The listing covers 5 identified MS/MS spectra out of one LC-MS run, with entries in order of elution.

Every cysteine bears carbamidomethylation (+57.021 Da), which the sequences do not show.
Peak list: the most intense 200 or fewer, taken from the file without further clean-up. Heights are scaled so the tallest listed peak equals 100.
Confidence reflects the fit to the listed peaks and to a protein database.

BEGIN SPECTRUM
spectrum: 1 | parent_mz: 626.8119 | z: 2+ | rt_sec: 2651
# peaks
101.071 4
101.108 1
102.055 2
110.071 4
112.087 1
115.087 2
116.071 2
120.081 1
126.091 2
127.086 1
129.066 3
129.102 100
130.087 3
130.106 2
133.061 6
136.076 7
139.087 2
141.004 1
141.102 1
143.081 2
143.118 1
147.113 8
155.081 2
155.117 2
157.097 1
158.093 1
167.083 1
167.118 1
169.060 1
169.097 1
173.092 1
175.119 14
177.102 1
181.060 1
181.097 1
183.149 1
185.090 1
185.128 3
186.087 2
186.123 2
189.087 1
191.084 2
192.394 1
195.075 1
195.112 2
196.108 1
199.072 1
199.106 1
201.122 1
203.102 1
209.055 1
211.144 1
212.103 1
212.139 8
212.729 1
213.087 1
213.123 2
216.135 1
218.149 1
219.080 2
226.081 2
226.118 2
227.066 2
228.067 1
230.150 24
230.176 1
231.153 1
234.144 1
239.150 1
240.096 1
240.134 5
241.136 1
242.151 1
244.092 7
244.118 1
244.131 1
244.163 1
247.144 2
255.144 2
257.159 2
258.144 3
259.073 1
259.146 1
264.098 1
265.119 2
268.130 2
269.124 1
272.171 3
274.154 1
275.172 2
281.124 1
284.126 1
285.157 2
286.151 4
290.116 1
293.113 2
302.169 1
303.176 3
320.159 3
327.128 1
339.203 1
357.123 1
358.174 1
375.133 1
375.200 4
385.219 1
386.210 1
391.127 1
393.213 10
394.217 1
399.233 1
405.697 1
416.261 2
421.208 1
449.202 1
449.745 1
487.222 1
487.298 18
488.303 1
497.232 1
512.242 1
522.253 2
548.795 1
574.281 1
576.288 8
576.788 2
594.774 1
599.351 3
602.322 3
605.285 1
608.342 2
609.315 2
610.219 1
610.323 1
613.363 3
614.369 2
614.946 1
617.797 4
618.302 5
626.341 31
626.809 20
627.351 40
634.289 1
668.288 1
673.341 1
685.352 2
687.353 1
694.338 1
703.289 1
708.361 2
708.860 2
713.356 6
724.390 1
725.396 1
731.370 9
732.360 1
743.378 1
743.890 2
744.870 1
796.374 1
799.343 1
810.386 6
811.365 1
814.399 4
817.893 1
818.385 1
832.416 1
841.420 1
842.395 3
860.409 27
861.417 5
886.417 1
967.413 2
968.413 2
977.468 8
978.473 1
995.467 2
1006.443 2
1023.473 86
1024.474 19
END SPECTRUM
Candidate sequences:
  TKYET[Formyl]DAIQR [highly likely]
Fragment annotation: {"1023.473": "y8+", "860.409": "y7+", "230.150": "b2+", "626.809": "p++", "1024.474": "y8+ isotope", "487.298": "y4+", "175.119": "y1+", "393.213": "b3+", "731.370": "y6+", "576.288": "y9++", "212.139": "b2-H2O+", "136.076": "immonium Y", "713.356": "y6-H2O+", "618.302": "p-NH3++", "861.417": "y7+ isotope", "101.071": "immonium Q", "375.200": "b3-H2O+", "286.151": "y2-NH3+", "185.128": "AI internal", "842.395": "y7-H2O+", "602.322": "y5+", "303.176": "y2+", "416.261": "y3+", "1006.443": "y8-NH3+", "213.123": "b2-NH3+", "102.055": "immonium E", "522.253": "b4+", "576.788": "y9++ isotope", "265.119": "YE-CO internal", "293.113": "YE internal", "158.093": "y1-NH3+", "421.208": "KYE internal", "512.242": "y8++", "231.153": "b2+ isotope", "488.303": "y4+ isotope", "399.233": "y3-NH3+", "112.087": "immonium R-NH3", "394.217": "b3+ isotope", "101.108": "immonium K", "242.151": "IQ internal"}

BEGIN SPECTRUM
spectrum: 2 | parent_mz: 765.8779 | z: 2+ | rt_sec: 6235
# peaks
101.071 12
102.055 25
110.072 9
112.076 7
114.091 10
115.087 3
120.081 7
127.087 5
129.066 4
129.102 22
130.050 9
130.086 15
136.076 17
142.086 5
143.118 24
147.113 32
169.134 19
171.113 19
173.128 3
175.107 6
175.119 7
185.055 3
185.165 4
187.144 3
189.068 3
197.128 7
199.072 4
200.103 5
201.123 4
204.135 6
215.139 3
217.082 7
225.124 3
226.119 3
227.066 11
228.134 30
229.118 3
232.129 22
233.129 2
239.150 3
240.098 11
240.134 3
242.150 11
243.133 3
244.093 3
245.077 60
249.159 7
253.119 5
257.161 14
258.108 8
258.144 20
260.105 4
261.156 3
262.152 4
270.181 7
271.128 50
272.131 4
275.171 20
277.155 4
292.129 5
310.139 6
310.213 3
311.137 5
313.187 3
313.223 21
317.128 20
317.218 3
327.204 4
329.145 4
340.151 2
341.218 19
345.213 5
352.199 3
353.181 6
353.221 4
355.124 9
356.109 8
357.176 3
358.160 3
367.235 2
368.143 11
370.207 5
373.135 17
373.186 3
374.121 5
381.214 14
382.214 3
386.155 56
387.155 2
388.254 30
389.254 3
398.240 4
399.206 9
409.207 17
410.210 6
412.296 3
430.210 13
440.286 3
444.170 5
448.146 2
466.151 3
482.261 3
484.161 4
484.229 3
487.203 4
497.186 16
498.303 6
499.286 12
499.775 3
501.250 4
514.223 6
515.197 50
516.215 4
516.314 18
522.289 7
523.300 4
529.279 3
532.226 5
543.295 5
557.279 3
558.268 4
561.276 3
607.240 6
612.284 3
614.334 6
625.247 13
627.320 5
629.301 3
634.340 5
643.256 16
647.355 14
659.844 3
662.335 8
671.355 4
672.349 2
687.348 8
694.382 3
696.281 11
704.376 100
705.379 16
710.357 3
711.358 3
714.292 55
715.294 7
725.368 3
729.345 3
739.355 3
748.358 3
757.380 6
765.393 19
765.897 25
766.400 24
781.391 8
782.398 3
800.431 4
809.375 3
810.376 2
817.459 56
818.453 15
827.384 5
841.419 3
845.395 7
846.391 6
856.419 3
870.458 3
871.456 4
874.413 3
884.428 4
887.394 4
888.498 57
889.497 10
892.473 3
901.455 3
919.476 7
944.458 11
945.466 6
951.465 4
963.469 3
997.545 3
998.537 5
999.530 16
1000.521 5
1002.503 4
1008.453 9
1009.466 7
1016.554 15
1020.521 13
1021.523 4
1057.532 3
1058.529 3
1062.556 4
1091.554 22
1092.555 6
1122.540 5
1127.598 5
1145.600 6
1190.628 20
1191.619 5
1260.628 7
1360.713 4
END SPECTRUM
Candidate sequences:
  [Formyl]-IEDEQALGMQLQK [highly likely]
Fragment annotation: {"704.376": "y6+", "245.077": "ED internal", "888.498": "y8+", "386.155": "b3+", "817.459": "y7+", "714.292": "b6+", "515.197": "b4+", "271.128": "b2+", "147.113": "y1+", "388.254": "y3+", "102.055": "immonium E", "143.118": "LG-CO internal", "129.102": "y1-H2O+", "258.144": "y2-NH3+", "317.128": "GMQ internal", "275.171": "y2+", "171.113": "LG internal", "516.314": "y4+", "373.135": "DEQ internal", "999.530": "y9-NH3+", "497.186": "b4-H2O+", "643.256": "b5+", "705.379": "y6+ isotope", "1016.554": "y9+", "130.086": "y1-NH3+", "257.161": "y2-H2O+", "647.355": "y5+", "430.210": "LGMQ internal", "625.247": "b5-H2O+", "499.286": "y4-NH3+", "101.071": "immonium Q", "240.098": "EQ-H2O internal", "242.150": "QL internal", "368.143": "b3-H2O+", "227.066": "ED-H2O internal", "696.281": "b6-H2O+", "114.091": "a1+", "889.497": "y8+ isotope", "355.124": "DEQ-H2O internal", "258.108": "EQ internal", "356.109": "EDE-H2O internal", "687.348": "y6-NH3+", "217.082": "ED-CO internal", "1260.628": "y11+", "715.294": "b6+ isotope", "498.303": "y4-H2O+", "1145.600": "y10+", "200.103": "QA internal", "311.137": "EQA-H2O internal", "142.086": "b1+", "827.384": "b7+", "253.119": "b2-H2O+", "444.170": "DEQA internal", "370.207": "QLQ internal", "374.121": "EDE internal", "329.145": "EQA internal", "800.431": "y7-NH3+", "272.131": "b2+ isotope", "487.203": "a4+", "260.105": "MQ internal", "501.250": "MQLQ internal", "189.068": "GM internal", "243.133": "a2+", "313.187": "QAL internal", "358.160": "a3+", "389.254": "y3+ isotope", "387.155": "b3+ isotope"}

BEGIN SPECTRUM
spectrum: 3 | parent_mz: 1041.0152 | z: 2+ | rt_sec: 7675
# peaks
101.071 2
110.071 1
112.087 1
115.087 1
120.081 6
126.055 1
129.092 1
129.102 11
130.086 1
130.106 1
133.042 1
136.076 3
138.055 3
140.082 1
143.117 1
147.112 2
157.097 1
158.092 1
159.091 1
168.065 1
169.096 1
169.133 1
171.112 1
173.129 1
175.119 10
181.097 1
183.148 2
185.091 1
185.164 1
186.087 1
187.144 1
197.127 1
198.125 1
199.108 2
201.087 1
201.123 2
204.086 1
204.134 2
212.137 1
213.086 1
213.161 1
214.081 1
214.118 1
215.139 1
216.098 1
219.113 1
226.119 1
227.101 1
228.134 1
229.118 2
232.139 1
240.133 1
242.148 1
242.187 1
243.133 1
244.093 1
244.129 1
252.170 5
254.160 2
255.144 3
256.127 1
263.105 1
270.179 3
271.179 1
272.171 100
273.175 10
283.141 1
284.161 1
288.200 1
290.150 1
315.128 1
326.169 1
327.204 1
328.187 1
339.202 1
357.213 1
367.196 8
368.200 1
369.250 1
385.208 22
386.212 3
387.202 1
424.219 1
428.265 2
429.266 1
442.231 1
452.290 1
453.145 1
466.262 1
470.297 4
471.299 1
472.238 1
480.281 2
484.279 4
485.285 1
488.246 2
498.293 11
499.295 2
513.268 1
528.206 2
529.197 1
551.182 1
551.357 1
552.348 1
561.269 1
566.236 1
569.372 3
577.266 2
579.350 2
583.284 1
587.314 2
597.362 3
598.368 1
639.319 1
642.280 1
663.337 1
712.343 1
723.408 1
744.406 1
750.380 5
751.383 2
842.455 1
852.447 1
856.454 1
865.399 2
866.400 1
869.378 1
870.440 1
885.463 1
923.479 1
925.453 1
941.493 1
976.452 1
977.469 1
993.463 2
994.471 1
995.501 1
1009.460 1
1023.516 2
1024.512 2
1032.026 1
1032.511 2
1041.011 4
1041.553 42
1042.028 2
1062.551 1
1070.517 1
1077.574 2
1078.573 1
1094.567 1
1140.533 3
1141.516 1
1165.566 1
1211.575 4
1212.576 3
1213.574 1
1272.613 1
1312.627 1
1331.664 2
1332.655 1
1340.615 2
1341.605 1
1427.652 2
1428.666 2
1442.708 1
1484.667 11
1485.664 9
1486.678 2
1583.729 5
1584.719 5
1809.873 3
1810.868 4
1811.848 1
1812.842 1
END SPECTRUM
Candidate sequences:
  [Formyl]-LKDIVGSEAFQDYVTDPR [highly likely]
Taxon: Mus musculus
Fragment annotation: {"272.171": "y2+", "385.208": "b3+", "129.102": "VG-CO internal", "1484.667": "y13+", "498.293": "b4+", "175.119": "y1+", "273.175": "y2+ isotope", "1485.664": "y13+ isotope", "367.196": "b3-H2O+", "120.081": "immonium F", "750.380": "y6+", "252.170": "b2-H2O+", "1583.729": "y14+", "1041.011": "p++", "1810.868": "b16+ isotope", "1211.575": "y10+", "470.297": "a4+", "270.179": "b2+", "386.212": "b3+ isotope", "255.144": "y2-NH3+", "1809.873": "b16+", "136.076": "immonium Y", "597.362": "b5+", "1140.533": "y9+", "1212.576": "y10+ isotope", "1427.652": "y12+", "993.463": "y8+", "1428.666": "y12+ isotope", "229.118": "DI internal", "1032.511": "p-NH3++", "499.295": "b4+ isotope", "1340.615": "y11+", "201.123": "VT internal", "480.281": "b4-H2O+", "488.246": "y4+", "101.071": "immonium Q", "1331.664": "b12+", "1486.678": "y13+ 2nd isotope", "587.314": "y5+", "254.160": "y2-H2O+", "579.350": "b5-H2O+", "751.383": "y6+ isotope", "865.399": "y7+", "158.092": "y1-NH3+", "1811.848": "y16+", "242.187": "a2+", "941.493": "b9+", "368.200": "b3-H2O+ isotope", "357.213": "a3+", "328.187": "DIV internal", "1812.842": "y16+ isotope", "173.129": "VT-CO internal", "852.447": "b8-H2O+", "185.091": "DP-CO internal", "213.086": "DP internal", "244.093": "QD internal", "994.471": "y8+ isotope", "112.087": "immonium R-NH3", "923.479": "b9-H2O+", "598.368": "b5+ isotope", "1213.574": "y10+ 2nd isotope", "244.129": "KD internal", "471.299": "a4+ isotope", "185.164": "IV-CO internal", "387.202": "y3+", "213.161": "IV internal", "866.400": "y7+ isotope", "219.113": "AF internal", "201.087": "EA internal", "216.098": "QD-CO internal", "723.408": "b7-H2O+", "157.097": "VG internal", "130.106": "VG-CO internal isotope"}

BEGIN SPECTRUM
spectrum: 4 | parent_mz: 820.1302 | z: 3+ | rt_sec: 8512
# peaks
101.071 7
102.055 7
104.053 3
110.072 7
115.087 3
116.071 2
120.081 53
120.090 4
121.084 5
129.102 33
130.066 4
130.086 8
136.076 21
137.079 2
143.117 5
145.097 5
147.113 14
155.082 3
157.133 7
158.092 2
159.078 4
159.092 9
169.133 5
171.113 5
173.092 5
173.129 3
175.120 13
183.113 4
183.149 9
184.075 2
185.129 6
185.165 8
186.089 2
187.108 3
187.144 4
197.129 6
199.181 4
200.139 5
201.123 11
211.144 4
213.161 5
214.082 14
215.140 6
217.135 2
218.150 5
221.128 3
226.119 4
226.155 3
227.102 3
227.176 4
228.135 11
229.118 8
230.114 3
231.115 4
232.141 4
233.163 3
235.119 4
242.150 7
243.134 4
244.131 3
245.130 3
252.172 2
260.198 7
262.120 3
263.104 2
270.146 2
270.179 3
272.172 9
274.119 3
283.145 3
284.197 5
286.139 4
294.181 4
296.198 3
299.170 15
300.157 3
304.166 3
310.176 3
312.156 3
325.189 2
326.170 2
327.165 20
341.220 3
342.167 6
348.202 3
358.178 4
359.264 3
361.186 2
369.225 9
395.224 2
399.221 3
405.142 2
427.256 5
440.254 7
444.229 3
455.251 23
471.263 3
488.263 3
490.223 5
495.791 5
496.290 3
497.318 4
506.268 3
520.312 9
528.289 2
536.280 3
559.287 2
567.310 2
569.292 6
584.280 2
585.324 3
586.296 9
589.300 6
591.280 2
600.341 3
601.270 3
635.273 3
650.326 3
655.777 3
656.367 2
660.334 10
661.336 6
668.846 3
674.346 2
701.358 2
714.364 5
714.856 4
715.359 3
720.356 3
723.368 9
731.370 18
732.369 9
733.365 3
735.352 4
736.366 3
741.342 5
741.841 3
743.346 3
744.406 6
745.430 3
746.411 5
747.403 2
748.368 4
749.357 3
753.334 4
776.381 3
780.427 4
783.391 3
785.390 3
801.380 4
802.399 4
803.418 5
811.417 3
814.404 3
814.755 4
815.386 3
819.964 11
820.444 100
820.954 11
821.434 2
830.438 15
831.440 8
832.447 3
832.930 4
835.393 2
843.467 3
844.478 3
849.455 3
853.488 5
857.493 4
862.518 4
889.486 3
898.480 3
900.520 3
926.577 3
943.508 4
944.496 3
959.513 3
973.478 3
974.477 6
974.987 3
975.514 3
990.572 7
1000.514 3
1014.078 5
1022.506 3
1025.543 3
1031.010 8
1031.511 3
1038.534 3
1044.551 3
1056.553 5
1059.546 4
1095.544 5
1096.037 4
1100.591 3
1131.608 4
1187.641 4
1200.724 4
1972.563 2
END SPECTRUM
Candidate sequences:
  [Formyl]-ANLLEIAPHLSAPLPIM[Oxidation]LPLYK [highly likely]
Taxon: Mus musculus
Fragment annotation: {"129.102": "y1-H2O+", "136.076": "immonium Y", "327.165": "b3+", "299.170": "a3+", "147.113": "y1+", "214.082": "b2+", "520.312": "y4+", "130.086": "y1-NH3+", "440.254": "b4+", "110.072": "immonium H", "990.572": "y8+", "102.055": "immonium E", "569.292": "b5+", "427.256": "LEIA internal", "495.791": "y8++", "853.488": "y15++", "780.427": "y6+", "358.178": "PIM[Oxidation] internal", "1187.641": "b11+", "926.577": "y8-CH4SO+", "341.220": "NLL internal", "506.268": "PHLSA internal", "104.053": "immonium M", "585.324": "b11-H2O++", "348.202": "PHL internal", "310.176": "y2+", "471.263": "LPIM[Oxidation] internal", "496.290": "y8++ isotope", "137.079": "immonium Y isotope", "186.089": "a2+"}

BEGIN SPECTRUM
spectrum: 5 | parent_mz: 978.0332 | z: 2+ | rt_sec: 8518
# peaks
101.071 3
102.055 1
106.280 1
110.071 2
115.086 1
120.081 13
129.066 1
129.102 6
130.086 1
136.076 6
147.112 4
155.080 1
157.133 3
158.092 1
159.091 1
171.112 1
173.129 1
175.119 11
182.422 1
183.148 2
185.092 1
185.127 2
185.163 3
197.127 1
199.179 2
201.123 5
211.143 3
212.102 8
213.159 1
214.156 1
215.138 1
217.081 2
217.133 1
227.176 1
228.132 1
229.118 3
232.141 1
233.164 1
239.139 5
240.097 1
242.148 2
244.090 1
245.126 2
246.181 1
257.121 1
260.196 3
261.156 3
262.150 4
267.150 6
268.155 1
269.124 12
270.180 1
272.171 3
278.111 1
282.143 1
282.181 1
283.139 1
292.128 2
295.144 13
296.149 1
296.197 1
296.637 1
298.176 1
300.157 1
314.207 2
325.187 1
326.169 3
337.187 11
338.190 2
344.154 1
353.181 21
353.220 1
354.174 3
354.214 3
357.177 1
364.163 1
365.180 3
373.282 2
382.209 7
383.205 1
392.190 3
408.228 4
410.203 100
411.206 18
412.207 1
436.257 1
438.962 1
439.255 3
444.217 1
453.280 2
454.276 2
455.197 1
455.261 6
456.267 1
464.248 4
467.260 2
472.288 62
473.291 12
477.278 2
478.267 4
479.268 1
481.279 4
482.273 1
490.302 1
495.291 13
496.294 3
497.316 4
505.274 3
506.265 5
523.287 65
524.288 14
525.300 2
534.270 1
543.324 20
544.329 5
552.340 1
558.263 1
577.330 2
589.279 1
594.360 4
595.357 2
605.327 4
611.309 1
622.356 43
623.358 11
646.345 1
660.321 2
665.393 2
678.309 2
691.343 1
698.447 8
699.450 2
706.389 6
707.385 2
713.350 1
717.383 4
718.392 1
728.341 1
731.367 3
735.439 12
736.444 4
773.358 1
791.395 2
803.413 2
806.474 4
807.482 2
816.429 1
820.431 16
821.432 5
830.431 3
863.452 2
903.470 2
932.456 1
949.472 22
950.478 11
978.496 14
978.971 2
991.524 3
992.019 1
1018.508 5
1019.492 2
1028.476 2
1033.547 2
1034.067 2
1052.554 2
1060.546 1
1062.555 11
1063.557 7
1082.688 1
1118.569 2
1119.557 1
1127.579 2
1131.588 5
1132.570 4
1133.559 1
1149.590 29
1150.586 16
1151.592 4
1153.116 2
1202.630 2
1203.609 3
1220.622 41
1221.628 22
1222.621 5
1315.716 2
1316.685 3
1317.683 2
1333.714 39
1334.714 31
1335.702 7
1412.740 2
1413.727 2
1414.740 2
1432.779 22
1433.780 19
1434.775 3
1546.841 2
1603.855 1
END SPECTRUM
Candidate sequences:
  [Formyl]-LPNGLVIASLENYAPLSR [highly likely]
Taxon: Mus musculus
Fragment annotation: {"410.203": "b4+", "523.287": "b5+", "472.288": "y4+", "622.356": "b6+", "1220.622": "y11+", "1333.714": "y12+", "1334.714": "y12+ isotope", "1149.590": "y10+", "1432.779": "y13+", "1221.628": "y11+ isotope", "949.472": "y8+", "353.181": "b3+", "543.324": "y5+", "1433.780": "y13+ isotope", "411.206": "b4+ isotope", "820.431": "y7+", "1150.586": "y10+ isotope", "524.288": "b5+ isotope", "495.291": "a5+", "473.291": "y4+ isotope", "735.439": "b7+", "269.124": "PNG internal", "623.358": "b6+ isotope", "175.119": "y1+", "1062.555": "y9+", "950.478": "y8+ isotope", "212.102": "PN internal", "382.209": "a4+", "1063.557": "y9+ isotope", "706.389": "y6+", "455.261": "y4-NH3+", "136.076": "immonium Y", "821.432": "y7+ isotope", "201.123": "SL internal", "506.265": "b5-NH3+", "1131.588": "y10-H2O+", "1222.621": "y11+ 2nd isotope", "544.329": "y5+ isotope", "239.139": "b2+", "481.279": "PNGLV internal", "736.444": "b7+ isotope", "1132.570": "y10-NH3+", "806.474": "b8+", "605.327": "b6-NH3+", "594.360": "a6+", "262.150": "y2+", "1151.592": "y10+ 2nd isotope", "1434.775": "y13+ 2nd isotope", "505.274": "b5-H2O+", "496.294": "a5+ isotope", "1316.685": "y12-NH3+", "1203.609": "y11-NH3+", "185.163": "LV-CO internal", "211.143": "a2+", "392.190": "b4-H2O+", "157.133": "IA-CO internal", "1412.740": "b13+", "185.127": "IA internal", "245.126": "y2-NH3+", "454.276": "y4-H2O+", "1317.683": "y12-NH3+ isotope", "807.482": "b8+ isotope", "412.207": "b4+ 2nd isotope", "325.187": "a3+", "171.112": "GL internal", "270.180": "GLV internal", "213.159": "LV internal", "456.267": "y4-NH3+ isotope", "357.177": "LEN internal", "173.129": "SL-CO internal", "282.181": "APL internal", "158.092": "y1-NH3+", "102.055": "immonium E", "298.176": "PLS internal", "278.111": "NY internal"}

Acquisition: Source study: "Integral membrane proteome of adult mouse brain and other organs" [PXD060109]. The sample was sourced from Mus musculus. Digestion: trypsin.